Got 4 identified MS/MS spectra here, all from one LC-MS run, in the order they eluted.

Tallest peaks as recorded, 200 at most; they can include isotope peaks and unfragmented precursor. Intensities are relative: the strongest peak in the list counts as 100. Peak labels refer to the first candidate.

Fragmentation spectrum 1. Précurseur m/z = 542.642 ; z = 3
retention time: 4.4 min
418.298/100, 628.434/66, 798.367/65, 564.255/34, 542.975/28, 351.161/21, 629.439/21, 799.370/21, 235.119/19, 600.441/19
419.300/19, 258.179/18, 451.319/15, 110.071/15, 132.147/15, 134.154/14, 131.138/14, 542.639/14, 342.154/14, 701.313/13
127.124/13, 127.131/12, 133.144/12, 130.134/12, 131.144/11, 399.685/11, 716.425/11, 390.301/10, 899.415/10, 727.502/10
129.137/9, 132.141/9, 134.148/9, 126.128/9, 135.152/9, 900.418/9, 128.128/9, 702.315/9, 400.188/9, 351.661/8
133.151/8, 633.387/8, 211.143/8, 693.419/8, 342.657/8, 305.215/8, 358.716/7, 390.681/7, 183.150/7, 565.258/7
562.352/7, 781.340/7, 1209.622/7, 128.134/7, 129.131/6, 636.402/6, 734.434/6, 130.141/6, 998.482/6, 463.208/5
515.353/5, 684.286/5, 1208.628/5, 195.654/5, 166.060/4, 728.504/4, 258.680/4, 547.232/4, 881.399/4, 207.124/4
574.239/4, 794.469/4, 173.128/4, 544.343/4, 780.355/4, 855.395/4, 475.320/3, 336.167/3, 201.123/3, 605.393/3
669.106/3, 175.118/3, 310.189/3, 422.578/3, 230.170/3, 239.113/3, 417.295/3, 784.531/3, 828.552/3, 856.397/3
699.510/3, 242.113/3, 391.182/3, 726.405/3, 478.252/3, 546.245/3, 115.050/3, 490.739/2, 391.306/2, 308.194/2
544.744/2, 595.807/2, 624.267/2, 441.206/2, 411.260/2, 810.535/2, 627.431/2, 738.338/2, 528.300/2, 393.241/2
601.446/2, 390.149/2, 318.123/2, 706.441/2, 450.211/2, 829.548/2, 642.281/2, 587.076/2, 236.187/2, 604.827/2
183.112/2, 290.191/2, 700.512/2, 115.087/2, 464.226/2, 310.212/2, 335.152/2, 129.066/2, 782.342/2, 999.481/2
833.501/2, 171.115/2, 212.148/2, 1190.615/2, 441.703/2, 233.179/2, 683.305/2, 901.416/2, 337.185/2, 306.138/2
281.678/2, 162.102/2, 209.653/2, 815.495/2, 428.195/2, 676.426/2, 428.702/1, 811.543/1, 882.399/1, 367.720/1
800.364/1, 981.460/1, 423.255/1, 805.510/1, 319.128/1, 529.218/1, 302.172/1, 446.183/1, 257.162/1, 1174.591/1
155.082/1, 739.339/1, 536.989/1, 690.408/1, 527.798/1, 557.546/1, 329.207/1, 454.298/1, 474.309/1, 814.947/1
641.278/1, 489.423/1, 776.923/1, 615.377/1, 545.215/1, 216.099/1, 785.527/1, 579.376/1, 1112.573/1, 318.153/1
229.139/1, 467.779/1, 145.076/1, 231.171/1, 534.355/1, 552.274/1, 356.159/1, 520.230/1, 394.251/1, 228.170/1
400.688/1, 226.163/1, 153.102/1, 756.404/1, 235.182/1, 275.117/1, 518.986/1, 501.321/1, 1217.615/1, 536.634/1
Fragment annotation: 418.298 -> b1 | 628.434 -> b3 | 798.367 -> y6 | 564.255 -> y4 | 351.161 -> y5²⁺ | 629.439 -> b3 iso1 | 799.370 -> y6 iso1 | 235.119 -> internal-PH | 600.441 -> a3 | 419.300 -> b1 iso1 | 110.071 -> imm H | 132.147 -> tag reporter | 134.154 -> tag reporter | 131.138 -> tag reporter | 542.639 -> parent³⁺ | 342.154 -> y5-H2O²⁺ | 701.313 -> y5 | 127.124 -> tag reporter | 127.131 -> tag reporter | 133.144 -> tag reporter | 130.134 -> tag reporter | 131.144 -> tag reporter | 399.685 -> y6²⁺ | 390.301 -> a1 | 899.415 -> y7 | 727.502 -> b4 | 129.137 -> tag reporter | 132.141 -> tag reporter | 134.148 -> tag reporter | 126.128 -> tag reporter | 135.152 -> tag reporter | 900.418 -> y7 iso1 | 128.128 -> tag reporter | 702.315 -> y5 iso1 | 400.188 -> y6²⁺ iso1 | 351.661 -> y5²⁺ iso1 | 133.151 -> tag reporter | 211.143 -> internal-PL | 342.657 -> y5-H2O²⁺ iso1 | 305.215 -> tag ion | 390.681 -> y6-H2O²⁺ | 183.150 -> internal-PL-CO | 565.258 -> y4 iso1 | 781.340 -> y6-NH3 | 1209.622 -> y10 iso1 | 128.134 -> tag reporter | 129.131 -> tag reporter | 130.141 -> tag reporter | 998.482 -> y8 | 463.208 -> y3 | 515.353 -> b2 | 684.286 -> y5-NH3 | 1208.628 -> y10 | 728.504 -> b4 iso1 | 547.232 -> y4-NH3 | 881.399 -> y7-H2O | 207.124 -> internal-PH-CO | 173.128 -> internal-VT-CO | 780.355 -> y6-H2O | 336.167 -> internal-TPH | 201.123 -> internal-VT | 175.118 -> y1 | 239.113 -> internal-HT | 828.552 -> b5 | 699.510 -> a4 | 391.182 -> y6-H2O²⁺ iso1 | 726.405 -> b10²⁺ | 546.245 -> y4-H2O | 490.739 -> y8-H2O²⁺ | 391.306 -> a1 iso1 | 595.807 -> y10-H2O²⁺ | 441.206 -> y7-H2O²⁺ | 411.260 -> internal-PLVT | 810.535 -> b5-H2O | 601.446 -> a3 iso1 | 318.123 -> y2-NH3 | 450.211 -> y7²⁺ | 829.548 -> b5 iso1 | 183.112 -> internal-VT-H2O | 700.512 -> a4 iso1 | 464.226 -> internal-PHTQ | 310.212 -> internal-PLV | 335.152 -> y2 | 782.342 -> y6-NH3 iso1 | 999.481 -> y8 iso1 | 212.148 -> internal-PL iso1 | 1190.615 -> y10-H2O | 683.305 -> y5-H2O | 901.416 -> y7 iso2 | 811.543 -> b5-H2O iso1 | 882.399 -> y7-H2O iso1 | 981.460 -> y8-NH3 | 446.183 -> y3-NH3 | 318.153 -> internal-TPH-H2O | 400.688 -> y6²⁺ iso2 | 536.634 -> parent-H2O³⁺
Peptide: [+304.2071]-LPLVTPHTQC[+57.0215]R
Confidence in the match: 0.99
Apparently also in the isolation window: [+304.2071]-GLSATVTGGQK[+304.2071] (3+, m/z 542.99): 451.319 -> y1 | 475.320 -> b2 | 562.352 -> b3 | 579.376 -> y2 | 633.387 -> b4 | 636.402 -> y3 | 693.419 -> y4 | 734.434 -> b5 | 794.469 -> y5 | 833.501 -> b6

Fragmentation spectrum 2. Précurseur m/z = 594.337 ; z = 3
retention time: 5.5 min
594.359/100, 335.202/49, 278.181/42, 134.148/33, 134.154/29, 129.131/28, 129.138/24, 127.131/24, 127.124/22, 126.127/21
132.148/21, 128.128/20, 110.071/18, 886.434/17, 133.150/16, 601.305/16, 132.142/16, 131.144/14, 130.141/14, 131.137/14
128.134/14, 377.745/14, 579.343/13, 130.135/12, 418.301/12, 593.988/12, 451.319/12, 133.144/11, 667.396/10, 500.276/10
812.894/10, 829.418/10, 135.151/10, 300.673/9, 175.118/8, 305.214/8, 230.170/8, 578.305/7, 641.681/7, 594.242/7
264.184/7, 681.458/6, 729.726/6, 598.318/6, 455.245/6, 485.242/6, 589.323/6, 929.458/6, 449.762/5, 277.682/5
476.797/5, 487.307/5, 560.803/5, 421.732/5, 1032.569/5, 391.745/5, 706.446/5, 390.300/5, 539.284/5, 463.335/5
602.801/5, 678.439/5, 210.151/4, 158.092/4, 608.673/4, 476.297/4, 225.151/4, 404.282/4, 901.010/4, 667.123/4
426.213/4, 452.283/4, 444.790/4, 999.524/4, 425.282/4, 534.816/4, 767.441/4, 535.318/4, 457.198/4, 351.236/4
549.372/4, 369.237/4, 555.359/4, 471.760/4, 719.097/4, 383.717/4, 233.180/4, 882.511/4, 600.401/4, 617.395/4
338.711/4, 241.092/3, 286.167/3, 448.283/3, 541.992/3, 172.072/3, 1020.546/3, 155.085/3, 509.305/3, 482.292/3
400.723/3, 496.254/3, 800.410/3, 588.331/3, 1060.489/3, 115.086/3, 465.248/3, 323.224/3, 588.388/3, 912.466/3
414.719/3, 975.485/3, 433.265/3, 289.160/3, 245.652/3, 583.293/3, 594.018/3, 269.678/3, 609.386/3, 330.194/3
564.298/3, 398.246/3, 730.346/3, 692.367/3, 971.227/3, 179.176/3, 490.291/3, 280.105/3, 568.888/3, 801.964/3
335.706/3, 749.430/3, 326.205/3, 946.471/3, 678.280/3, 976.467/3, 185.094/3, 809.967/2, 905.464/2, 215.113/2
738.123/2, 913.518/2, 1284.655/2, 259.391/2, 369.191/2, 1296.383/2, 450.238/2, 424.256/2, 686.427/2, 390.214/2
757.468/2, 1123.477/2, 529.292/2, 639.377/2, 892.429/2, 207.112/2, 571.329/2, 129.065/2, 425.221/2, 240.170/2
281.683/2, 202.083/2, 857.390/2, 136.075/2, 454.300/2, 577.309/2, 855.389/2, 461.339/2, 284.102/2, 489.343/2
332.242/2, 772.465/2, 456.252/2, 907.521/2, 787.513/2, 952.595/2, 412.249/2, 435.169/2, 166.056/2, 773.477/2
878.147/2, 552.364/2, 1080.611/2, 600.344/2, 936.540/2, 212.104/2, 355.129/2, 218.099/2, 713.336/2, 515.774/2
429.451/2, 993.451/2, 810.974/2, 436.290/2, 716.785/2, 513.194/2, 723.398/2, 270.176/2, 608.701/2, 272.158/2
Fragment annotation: 335.202 -> b3²⁺ | 278.181 -> b2²⁺ | 134.148 -> tag reporter | 134.154 -> tag reporter | 129.131 -> tag reporter | 129.138 -> tag reporter | 127.131 -> tag reporter | 127.124 -> tag reporter | 126.127 -> tag reporter | 132.148 -> tag reporter | 128.128 -> tag reporter | 110.071 -> imm H | 886.434 -> y10 | 133.150 -> tag reporter | 601.305 -> y7 | 132.142 -> tag reporter | 131.144 -> tag reporter | 130.141 -> tag reporter | 131.137 -> tag reporter | 128.134 -> tag reporter | 130.135 -> tag reporter | 418.301 -> b1 | 133.144 -> tag reporter | 829.418 -> y9 | 135.151 -> tag reporter | 175.118 -> y1 | 305.214 -> tag ion | 476.797 -> b6²⁺ | 391.745 -> b4²⁺ | 390.300 -> a1 | 158.092 -> y1-NH3 | 426.213 -> y5-NH3 | 999.524 -> y11 | 555.359 -> b2 | 448.283 -> b5²⁺ | 588.331 -> parent-H2O³⁺ | 289.160 -> y3 | 583.293 -> y7-H2O | 730.346 -> y8 | 335.706 -> b3²⁺ iso1 | 185.094 -> y4-NH3²⁺ | 215.113 -> y2-NH3 | 369.191 -> y4-NH3 | 952.595 -> b6 | 212.104 -> internal-GGP
Peptide: [+304.2071]-LHNILGVETGGPGGR
Confidence in the match: 0.99

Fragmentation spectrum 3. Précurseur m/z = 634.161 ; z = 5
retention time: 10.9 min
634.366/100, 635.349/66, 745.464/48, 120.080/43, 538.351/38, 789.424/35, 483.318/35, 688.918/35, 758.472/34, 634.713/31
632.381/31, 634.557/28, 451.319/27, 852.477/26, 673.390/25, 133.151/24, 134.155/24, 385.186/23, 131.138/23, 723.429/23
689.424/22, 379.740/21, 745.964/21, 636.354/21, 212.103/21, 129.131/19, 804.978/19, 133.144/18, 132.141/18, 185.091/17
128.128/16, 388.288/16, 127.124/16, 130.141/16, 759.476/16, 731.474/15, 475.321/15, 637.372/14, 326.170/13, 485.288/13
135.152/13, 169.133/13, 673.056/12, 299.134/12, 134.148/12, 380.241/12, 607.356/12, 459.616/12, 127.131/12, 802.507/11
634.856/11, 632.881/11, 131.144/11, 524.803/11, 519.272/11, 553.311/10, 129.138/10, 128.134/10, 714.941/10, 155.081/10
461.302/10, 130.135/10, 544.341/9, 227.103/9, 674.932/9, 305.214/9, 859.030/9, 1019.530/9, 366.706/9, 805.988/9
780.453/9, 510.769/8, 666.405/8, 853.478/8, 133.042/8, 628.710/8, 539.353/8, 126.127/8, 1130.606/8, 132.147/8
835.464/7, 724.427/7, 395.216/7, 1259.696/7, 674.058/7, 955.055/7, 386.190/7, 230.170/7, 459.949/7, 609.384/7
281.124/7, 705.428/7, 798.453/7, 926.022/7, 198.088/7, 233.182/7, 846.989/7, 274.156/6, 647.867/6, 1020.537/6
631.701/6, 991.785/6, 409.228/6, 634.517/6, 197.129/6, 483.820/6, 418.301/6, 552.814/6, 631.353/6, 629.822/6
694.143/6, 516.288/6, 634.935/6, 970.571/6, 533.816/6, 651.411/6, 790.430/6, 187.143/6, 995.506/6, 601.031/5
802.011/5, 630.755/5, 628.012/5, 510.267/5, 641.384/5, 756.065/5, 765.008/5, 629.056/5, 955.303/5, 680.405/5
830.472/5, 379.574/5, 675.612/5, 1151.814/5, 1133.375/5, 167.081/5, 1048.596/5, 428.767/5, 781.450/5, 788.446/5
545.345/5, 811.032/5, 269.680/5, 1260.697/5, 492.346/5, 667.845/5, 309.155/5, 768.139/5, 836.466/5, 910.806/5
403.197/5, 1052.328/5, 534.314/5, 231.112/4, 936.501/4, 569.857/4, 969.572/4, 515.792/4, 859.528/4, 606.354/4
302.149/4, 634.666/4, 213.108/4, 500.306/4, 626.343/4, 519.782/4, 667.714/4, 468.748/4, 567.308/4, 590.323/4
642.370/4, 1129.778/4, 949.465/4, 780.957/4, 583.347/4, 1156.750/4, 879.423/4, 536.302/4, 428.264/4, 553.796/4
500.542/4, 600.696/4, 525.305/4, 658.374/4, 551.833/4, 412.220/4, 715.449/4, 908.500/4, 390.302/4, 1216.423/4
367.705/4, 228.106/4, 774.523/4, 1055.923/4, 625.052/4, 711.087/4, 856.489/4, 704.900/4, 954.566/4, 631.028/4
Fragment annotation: 120.080 -> imm F | 538.351 -> y2 | 789.424 -> b5 | 758.472 -> internal-PEVK[+304.2071] | 451.319 -> y1 | 852.477 -> y6 | 673.390 -> y14³⁺ iso1 | 133.151 -> tag reporter | 134.155 -> tag reporter | 131.138 -> tag reporter | 723.429 -> y5 | 129.131 -> tag reporter | 133.144 -> tag reporter | 132.141 -> tag reporter | 128.128 -> tag reporter | 127.124 -> tag reporter | 130.141 -> tag reporter | 759.476 -> internal-PEVK[+304.2071] iso1 | 475.321 -> b2 | 326.170 -> internal-PEV | 135.152 -> tag reporter | 673.056 -> y14³⁺ | 134.148 -> tag reporter | 607.356 -> a3 | 127.131 -> tag reporter | 131.144 -> tag reporter | 524.803 -> y8²⁺ | 129.138 -> tag reporter | 128.134 -> tag reporter | 130.135 -> tag reporter | 305.214 -> tag ion | 1019.530 -> b7-H2O | 666.405 -> y4 | 853.478 -> y6 iso1 | 133.042 -> imm C(cam) | 539.353 -> y2 iso1 | 126.127 -> tag reporter | 132.147 -> tag reporter | 835.464 -> y6-NH3 | 724.427 -> y5 iso1 | 1259.696 -> y10 | 609.384 -> y3 | 705.428 -> y5-H2O | 1020.537 -> b7-H2O iso1 | 418.301 -> b1 | 516.288 -> y8-NH3²⁺ | 790.430 -> b5 iso1 | 630.755 -> parent-NH3⁵⁺ | 1048.596 -> y8 | 269.680 -> y2²⁺ | 1260.697 -> y10 iso1 | 309.155 -> internal-PNP | 836.466 -> y6-NH3 iso1 | 403.197 -> internal-PGFT | 936.501 -> b6 | 969.572 -> internal-PEVK[+304.2071]PN | 515.792 -> y8-H2O²⁺ | 302.149 -> internal-PGF | 525.305 -> y8²⁺ iso1 | 908.500 -> a6 | 390.302 -> a1 | 954.566 -> b12²⁺
Peptide: [+304.2071]-LGC[+57.0215]PGFTLPEVK[+304.2071]PNPVEGGASK[+304.2071]
Confidence in the match: 0.99

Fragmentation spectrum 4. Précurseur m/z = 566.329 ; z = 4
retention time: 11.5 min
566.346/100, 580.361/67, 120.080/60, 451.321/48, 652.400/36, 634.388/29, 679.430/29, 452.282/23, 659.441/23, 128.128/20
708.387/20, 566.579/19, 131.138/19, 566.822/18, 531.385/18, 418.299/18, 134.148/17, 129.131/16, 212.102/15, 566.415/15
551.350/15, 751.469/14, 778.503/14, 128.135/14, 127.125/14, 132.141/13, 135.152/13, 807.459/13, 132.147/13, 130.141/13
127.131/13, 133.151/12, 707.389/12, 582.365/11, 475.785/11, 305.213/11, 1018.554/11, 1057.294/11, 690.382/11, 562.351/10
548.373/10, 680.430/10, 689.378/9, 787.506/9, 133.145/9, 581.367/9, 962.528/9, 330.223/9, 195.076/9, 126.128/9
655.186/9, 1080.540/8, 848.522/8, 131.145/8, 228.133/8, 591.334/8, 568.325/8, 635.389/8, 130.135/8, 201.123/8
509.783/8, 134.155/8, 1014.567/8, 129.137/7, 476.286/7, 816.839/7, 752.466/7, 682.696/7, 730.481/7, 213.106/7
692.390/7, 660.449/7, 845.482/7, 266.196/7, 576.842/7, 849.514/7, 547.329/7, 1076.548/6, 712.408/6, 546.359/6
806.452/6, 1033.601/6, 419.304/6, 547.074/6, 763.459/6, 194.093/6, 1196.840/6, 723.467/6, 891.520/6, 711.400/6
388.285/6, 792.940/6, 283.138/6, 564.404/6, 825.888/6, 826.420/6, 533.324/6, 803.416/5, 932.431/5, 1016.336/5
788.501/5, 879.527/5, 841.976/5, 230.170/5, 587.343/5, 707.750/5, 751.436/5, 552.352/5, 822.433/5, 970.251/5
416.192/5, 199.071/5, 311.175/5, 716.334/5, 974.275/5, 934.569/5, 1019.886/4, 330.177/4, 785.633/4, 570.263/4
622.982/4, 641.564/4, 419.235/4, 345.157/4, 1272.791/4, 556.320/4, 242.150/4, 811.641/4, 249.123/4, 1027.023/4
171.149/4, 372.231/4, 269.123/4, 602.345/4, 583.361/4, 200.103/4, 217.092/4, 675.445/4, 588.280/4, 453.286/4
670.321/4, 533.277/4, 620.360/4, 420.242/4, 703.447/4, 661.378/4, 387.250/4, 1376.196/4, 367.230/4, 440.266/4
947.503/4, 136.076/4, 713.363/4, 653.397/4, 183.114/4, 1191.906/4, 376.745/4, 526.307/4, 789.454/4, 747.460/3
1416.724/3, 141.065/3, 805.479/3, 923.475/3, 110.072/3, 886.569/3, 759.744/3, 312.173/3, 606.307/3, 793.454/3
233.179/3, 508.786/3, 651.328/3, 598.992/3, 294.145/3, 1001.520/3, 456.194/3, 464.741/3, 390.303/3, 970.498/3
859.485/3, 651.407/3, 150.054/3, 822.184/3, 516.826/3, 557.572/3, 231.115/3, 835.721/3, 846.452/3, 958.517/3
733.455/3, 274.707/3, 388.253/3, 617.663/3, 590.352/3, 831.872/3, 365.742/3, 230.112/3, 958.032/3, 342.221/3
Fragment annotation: 580.361 -> y2 | 120.080 -> imm F | 451.321 -> y1 | 652.400 -> b3 | 634.388 -> b3-H2O | 679.430 -> y3 | 452.282 -> b1 | 128.128 -> tag reporter | 131.138 -> tag reporter | 134.148 -> tag reporter | 129.131 -> tag reporter | 551.350 -> b2 | 751.469 -> b4 | 778.503 -> y4 | 128.135 -> tag reporter | 127.125 -> tag reporter | 132.141 -> tag reporter | 135.152 -> tag reporter | 132.147 -> tag reporter | 130.141 -> tag reporter | 127.131 -> tag reporter | 133.151 -> tag reporter | 305.213 -> tag ion | 562.351 -> y2-H2O | 680.430 -> y3 iso1 | 133.145 -> tag reporter | 581.367 -> y2 iso1 | 126.128 -> tag reporter | 131.145 -> tag reporter | 635.389 -> b3-H2O iso1 | 130.135 -> tag reporter | 134.155 -> tag reporter | 129.137 -> tag reporter | 752.466 -> b4 iso1 | 692.390 -> y10²⁺ | 1033.601 -> b7-H2O | 879.527 -> b5 | 552.352 -> b2 iso1 | 453.286 -> b1 iso1 | 733.455 -> b4-H2O
Peptide: [+304.2071]-FVTVQATFGTQVVEK[+304.2071]
Confidence in the match: 0.99

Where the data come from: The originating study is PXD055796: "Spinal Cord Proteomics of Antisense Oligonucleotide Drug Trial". Sample from Homo sapiens. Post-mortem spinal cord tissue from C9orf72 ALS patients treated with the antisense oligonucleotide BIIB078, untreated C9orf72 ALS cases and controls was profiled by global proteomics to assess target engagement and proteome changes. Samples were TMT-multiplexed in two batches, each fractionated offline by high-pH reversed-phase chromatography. Conditions of this sample: run type: fraction series; material: spinal cord tissue; extract: high-pH reversed-phase peptide fraction; fraction: 23. The proteins had been digested by trypsin. These are HCD spectra acquired on Orbitrap Astral.